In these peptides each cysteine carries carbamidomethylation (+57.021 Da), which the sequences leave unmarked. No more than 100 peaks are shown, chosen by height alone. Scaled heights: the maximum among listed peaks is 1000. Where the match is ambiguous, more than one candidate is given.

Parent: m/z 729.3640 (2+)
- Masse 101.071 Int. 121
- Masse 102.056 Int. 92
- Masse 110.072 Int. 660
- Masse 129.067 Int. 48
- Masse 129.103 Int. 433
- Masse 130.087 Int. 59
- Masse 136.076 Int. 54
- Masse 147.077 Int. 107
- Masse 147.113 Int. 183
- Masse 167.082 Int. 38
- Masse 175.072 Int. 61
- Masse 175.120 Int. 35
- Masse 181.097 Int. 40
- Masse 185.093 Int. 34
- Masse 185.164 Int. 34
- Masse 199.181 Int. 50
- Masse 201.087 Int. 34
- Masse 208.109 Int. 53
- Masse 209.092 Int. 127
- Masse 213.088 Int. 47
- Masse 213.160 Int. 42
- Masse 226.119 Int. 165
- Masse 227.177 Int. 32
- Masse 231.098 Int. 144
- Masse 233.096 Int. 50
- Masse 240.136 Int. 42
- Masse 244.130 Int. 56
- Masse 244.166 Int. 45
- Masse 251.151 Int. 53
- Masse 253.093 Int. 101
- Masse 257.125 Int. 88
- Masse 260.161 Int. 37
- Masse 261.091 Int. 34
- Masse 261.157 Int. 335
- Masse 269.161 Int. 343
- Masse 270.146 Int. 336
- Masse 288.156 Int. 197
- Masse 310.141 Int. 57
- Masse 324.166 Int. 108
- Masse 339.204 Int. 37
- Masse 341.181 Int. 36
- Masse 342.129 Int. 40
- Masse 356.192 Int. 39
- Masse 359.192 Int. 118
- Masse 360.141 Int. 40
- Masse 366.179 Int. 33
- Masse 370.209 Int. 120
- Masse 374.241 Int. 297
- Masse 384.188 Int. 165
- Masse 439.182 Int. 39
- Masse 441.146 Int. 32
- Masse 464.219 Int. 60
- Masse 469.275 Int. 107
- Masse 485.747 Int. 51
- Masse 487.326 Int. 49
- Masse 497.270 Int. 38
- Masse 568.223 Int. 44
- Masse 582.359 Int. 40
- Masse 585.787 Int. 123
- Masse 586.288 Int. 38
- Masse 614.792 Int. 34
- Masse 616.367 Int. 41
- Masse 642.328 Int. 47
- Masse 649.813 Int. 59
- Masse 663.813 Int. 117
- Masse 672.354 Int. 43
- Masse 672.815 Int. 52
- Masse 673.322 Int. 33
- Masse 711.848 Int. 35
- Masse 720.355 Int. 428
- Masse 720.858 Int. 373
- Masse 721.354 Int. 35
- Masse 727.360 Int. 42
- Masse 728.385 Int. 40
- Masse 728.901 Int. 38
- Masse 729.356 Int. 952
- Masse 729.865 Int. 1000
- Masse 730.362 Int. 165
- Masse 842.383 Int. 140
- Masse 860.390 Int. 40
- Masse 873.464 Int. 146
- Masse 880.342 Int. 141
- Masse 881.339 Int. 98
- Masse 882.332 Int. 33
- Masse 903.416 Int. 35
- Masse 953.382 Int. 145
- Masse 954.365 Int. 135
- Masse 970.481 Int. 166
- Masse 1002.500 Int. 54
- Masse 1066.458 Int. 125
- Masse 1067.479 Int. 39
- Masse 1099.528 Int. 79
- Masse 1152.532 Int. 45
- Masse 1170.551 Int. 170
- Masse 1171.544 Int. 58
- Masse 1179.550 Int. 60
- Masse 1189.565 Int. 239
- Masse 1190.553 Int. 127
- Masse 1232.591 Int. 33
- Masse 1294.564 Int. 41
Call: QPTEEEQEILNK
Conf.: 99%
Modifications: none; Formula: C61H100N16O25; Share of listed intensity explained: 50%; Backbone bonds with an ion: 8 of 11; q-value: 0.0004; Organism: Nematostella vectensis; Precursor neutral mass: 1456.713 Da; Order not shown by the fragments: Q1-P2, T3-E4, E6-Q7
Fragment matches: precursor++ M+1 = 729.865, precursor++ = 729.356, y1-H2O = 129.103, precursor-H2O++ = 720.355, precursor-H2O++ M+1 = 720.858, y2 = 261.157, y3 = 374.241, y1 = 147.113, b2 = 226.119, precursor++ M+2 = 730.362, y7 = 873.464, b8-H2O = 953.382, b8-NH3 = 954.365, b2-NH3 = 209.092, b9-H2O = 1066.458, a1 = 101.071, immonium E = 102.056, b10-H2O = 1179.550, y1-NH3 = 130.087, b3-NH3 = 310.141, y2-NH3 = 244.130, y8 = 1002.500, b2-H2O = 208.109, y4 = 487.326, b5-NH3 = 568.223, y5 = 616.367, b11-NH3 = 1294.564, int TEE = 360.141, int TEE-H2O = 342.129, b4-NH3 = 439.182, precursor-H2O++ M+2 = 721.354, y10 = 1232.591

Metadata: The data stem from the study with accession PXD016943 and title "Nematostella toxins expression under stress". The sample was sourced from Nematostella vectensis. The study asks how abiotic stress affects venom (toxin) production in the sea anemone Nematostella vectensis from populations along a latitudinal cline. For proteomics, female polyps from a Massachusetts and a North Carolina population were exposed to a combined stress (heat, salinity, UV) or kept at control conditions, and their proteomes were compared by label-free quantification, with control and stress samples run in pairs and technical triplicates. Recorded for this sample: material: whole polyps (3 females pooled); strain: North Carolina population; treatment: control (20 °C, normal conditions). The protease used was trypsin. Recorded with HCD fragmentation (instrument: Q Exactive).